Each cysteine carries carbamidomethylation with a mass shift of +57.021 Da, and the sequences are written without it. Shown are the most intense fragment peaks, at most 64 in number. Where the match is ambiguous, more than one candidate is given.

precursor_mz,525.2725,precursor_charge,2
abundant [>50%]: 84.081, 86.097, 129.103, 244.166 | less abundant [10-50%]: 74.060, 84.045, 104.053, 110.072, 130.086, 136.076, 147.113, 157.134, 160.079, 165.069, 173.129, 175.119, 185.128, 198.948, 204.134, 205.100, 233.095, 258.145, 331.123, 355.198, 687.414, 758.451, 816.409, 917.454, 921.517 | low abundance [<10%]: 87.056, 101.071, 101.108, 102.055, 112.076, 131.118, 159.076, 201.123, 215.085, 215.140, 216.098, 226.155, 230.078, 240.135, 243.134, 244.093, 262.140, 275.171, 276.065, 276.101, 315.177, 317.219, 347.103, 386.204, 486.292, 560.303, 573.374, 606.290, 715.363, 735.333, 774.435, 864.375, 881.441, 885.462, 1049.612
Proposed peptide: M(ox)QTINELGK - 0.90
PTMs: oxidation on M1
Chemical formula: C43H76N12O16S
Calculated monoisotopic mass: 1048.5223 Da
Explained intensity: 40%
Bonds covered: 5 of 8
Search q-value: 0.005
Protein match: AMP-binding enzyme (FUT82_16200, A0A0B7GZZ9)
Residues: 1-9
Observed mass: 1048.530 Da
Order taken from the database: M1-Q2, T3-I4, N5-E6
Peak annotations: imm. T (74.060); imm. E-H2O (84.045); imm. K-NH3 (84.081); imm. L/I (86.097); imm. N (87.056); imm. Q (101.071); imm. K (101.108); imm. E (102.055); imm. M (104.053); y1-H2O (129.103); y1-NH3 (130.086); y1 (147.113); y2 (204.134); b2 (276.101); y3 (317.219); y5 (560.303); y7 (774.435); y8-NH3 (885.462)
Likely interfering peptide: KYANATLLR, charge 2, m/z 525.31; its peaks: y1 (175.119); y5 (573.374); y6 (687.414); y7 (758.451); y8 (921.517)

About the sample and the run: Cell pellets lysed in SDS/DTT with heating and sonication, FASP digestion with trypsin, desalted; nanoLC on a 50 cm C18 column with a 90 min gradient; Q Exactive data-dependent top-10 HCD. Digest: trypsin. Mass spectrometer used: Q Exactive.